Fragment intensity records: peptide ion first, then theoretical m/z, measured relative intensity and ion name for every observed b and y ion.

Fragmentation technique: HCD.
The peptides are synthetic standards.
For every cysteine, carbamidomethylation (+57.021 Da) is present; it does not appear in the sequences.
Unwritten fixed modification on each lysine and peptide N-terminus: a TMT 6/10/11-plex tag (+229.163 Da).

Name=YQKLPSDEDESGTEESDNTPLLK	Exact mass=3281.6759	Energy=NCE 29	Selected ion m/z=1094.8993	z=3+
mz | I(rel) | ion
--- | --- | ---
350.252 | 34 | y4++
376.276 | 508 | y1
393.234 | 85 | b1
439.779 | 68 | b3++
489.360 | 220 | y2
496.321 | 237 | b4++
521.292 | 68 | b2
588.363 | 68 | b6++
602.444 | 34 | y3
645.877 | 474 | b7++
699.497 | 999 | y4
710.398 | 68 | b8++
767.911 | 474 | b9++
800.544 | 135 | y5
832.433 | 186 | b10++
875.949 | 152 | b11++
878.550 | 119 | b3
904.459 | 102 | b12++
914.587 | 186 | y6
954.983 | 135 | b13++
991.634 | 271 | b4
1029.614 | 119 | y7
1116.646 | 254 | y8
1127.542 | 51 | b16++
1185.055 | 271 | b17++
1242.077 | 85 | b18++
1245.689 | 85 | y9
1290.746 | 85 | b7
1292.601 | 119 | b19++
1374.731 | 85 | y10
1534.815 | 102 | b9
1748.875 | 51 | y14
1750.890 | 34 | b11

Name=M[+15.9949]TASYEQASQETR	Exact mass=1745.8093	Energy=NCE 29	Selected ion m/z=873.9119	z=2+
mz | I(rel) | ion
--- | --- | ---
175.119 | 210 | y1
276.167 | 999 | y2
377.206 | 480 | b1
405.209 | 50 | y3
478.253 | 200 | b2
533.268 | 50 | y4
549.290 | 210 | b3
620.300 | 130 | y5
636.322 | 70 | b4
691.337 | 140 | y6
799.386 | 320 | b5
819.396 | 599 | y7
928.428 | 360 | b6
948.438 | 220 | y8
1056.487 | 200 | b7
1111.501 | 270 | y9
1127.524 | 220 | b8
1198.533 | 370 | y10
1214.556 | 60 | b9
1269.571 | 589 | y11
1370.618 | 589 | y12
1471.657 | 360 | b11
1572.705 | 60 | b12

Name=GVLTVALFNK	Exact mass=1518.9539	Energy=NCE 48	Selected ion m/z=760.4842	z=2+
mz | I(rel) | ion
--- | --- | ---
287.192 | 959 | b1
376.276 | 320 | y1
386.260 | 999 | b2
490.319 | 230 | y2
499.344 | 669 | b3
600.392 | 729 | b4
637.387 | 180 | y3
699.460 | 340 | b5
750.471 | 70 | y4
770.497 | 320 | b6
821.508 | 80 | y5
883.581 | 60 | b7
920.577 | 20 | y6
1021.624 | 10 | y7

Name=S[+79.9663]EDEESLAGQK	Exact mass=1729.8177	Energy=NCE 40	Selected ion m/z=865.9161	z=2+
mz | I(rel) | ion
--- | --- | ---
376.276 | 999 | y1
397.169 | 280 | b1
504.334 | 270 | y2
561.356 | 899 | y3
632.393 | 689 | y4
641.238 | 140 | b3
745.477 | 200 | y5
770.281 | 60 | b4
832.509 | 300 | y6
899.323 | 50 | b5
961.552 | 140 | y7
1090.594 | 180 | y8
1205.621 | 40 | y9

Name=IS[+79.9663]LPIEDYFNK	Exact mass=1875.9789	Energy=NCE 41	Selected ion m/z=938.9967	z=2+
mz | I(rel) | ion
--- | --- | ---
343.254 | 999 | b1
376.276 | 689 | y1
490.319 | 599 | y2
510.253 | 130 | b2
623.337 | 40 | b3
627.832 | 20 | y8++
637.387 | 410 | y3
800.450 | 919 | y4
833.474 | 30 | b5
915.477 | 310 | y5
1044.520 | 250 | y6
1077.543 | 40 | b7
1157.604 | 70 | y7
1254.657 | 719 | y8
1367.741 | 110 | y9

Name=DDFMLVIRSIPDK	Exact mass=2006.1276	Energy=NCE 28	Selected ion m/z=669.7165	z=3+
mz | I(rel) | ion
--- | --- | ---
294.681 | 150 | y3++
345.197 | 140 | b1
376.276 | 999 | y1
460.224 | 380 | b2
491.303 | 40 | y2
529.332 | 20 | y7++
588.355 | 500 | y3
607.292 | 40 | b3
610.339 | 270 | b8++
653.855 | 120 | b9++
700.928 | 40 | y10++
701.440 | 100 | y4
710.397 | 230 | b10++
738.333 | 40 | b4
774.463 | 400 | y11++
788.472 | 130 | y5
816.437 | 799 | b12++
831.976 | 90 | y12++
851.417 | 50 | b5
950.485 | 50 | b6

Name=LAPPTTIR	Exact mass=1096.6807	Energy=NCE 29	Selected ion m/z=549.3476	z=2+
mz | I(rel) | ion
--- | --- | ---
175.119 | 589 | y1
288.203 | 20 | y2
342.706 | 20 | y6++
343.254 | 669 | b1
414.291 | 929 | b2
511.344 | 50 | b3
587.351 | 50 | y5
684.404 | 999 | y6
709.445 | 160 | b5
755.441 | 739 | y7
810.492 | 390 | b6
923.576 | 290 | b7

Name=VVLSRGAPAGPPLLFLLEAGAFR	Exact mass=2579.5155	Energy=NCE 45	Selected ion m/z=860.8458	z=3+
mz | I(rel) | ion
--- | --- | ---
175.119 | 619 | y1
322.187 | 110 | y2
329.239 | 490 | b1
392.766 | 90 | b5++
393.224 | 50 | y3
421.276 | 210 | b6++
428.307 | 460 | b2
450.246 | 180 | y4
456.795 | 150 | b7++
505.321 | 150 | b8++
521.283 | 739 | y5
540.840 | 140 | b9++
541.391 | 320 | b3
569.351 | 999 | b10++
617.877 | 649 | b11++
625.369 | 60 | y11++
628.423 | 150 | b4
650.326 | 200 | y6
666.404 | 260 | b12++
722.945 | 869 | b13++
763.410 | 320 | y7
779.488 | 509 | b14++
784.524 | 50 | b5
853.022 | 240 | b15++
876.494 | 330 | y8
909.564 | 40 | b16++
912.583 | 100 | b7
1023.562 | 440 | y9
1080.673 | 100 | b9
1126.649 | 40 | y22++
1136.646 | 310 | y10
1137.694 | 509 | b10
1249.730 | 130 | y11
1346.783 | 370 | y12
1443.836 | 100 | y13
1500.857 | 60 | y14
1668.947 | 120 | y16

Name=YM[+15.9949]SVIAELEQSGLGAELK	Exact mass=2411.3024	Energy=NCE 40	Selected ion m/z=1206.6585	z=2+
mz | I(rel) | ion
--- | --- | ---
376.276 | 999 | y1
393.234 | 649 | b1
489.360 | 629 | y2
540.269 | 140 | b2
618.402 | 320 | y3
627.301 | 250 | b3
689.440 | 230 | y4
726.369 | 310 | b4
746.461 | 549 | y5
839.453 | 220 | b5
859.545 | 190 | y6
910.491 | 110 | b6
916.567 | 350 | y7
1003.599 | 360 | y8
1039.533 | 190 | b7
1131.657 | 170 | y9
1260.700 | 150 | y10
1281.660 | 60 | b9
1373.784 | 130 | y11
1502.826 | 90 | y12
1573.864 | 130 | y13
1686.948 | 70 | y14

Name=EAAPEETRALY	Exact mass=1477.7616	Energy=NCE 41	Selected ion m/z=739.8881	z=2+
mz | I(rel) | ion
--- | --- | ---
182.081 | 50 | y1
295.165 | 50 | y2
359.213 | 559 | b1
430.250 | 609 | b2
501.287 | 999 | b3
522.303 | 60 | y4
557.291 | 150 | b8++
592.809 | 40 | b9++
598.340 | 40 | b4
623.351 | 430 | y5
727.382 | 410 | b5
752.394 | 160 | y6
856.425 | 300 | b6
881.436 | 30 | y7
957.473 | 150 | b7
978.489 | 240 | y8
1049.526 | 110 | y9
1113.574 | 30 | b8
1120.563 | 240 | y10

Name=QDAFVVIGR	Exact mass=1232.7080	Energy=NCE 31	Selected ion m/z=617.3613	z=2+
mz | I(rel) | ion
--- | --- | ---
175.119 | 360 | y1
232.140 | 90 | y2
345.224 | 70 | y3
358.229 | 210 | b1
444.293 | 90 | y4
473.256 | 689 | b2
543.361 | 80 | y5
544.293 | 210 | b3
690.430 | 110 | y6
691.361 | 589 | b4
761.467 | 979 | y7
790.430 | 999 | b5
876.494 | 490 | y8
889.498 | 959 | b6
1002.582 | 220 | b7
1059.604 | 210 | b8

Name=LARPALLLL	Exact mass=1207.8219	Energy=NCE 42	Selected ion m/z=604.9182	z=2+
mz | I(rel) | ion
--- | --- | ---
132.102 | 128 | y1
245.186 | 407 | y2
334.226 | 58 | b4++
343.254 | 314 | b1
369.745 | 430 | b5++
414.291 | 197 | b2
426.287 | 732 | b6++
482.829 | 999 | b7++
539.371 | 349 | b8++
542.391 | 23 | y5
570.393 | 139 | b3
639.444 | 58 | y6
667.445 | 46 | b4
738.482 | 93 | b5
795.545 | 35 | y7
851.566 | 290 | b6
866.582 | 197 | y8
964.651 | 209 | b7
1077.735 | 35 | b8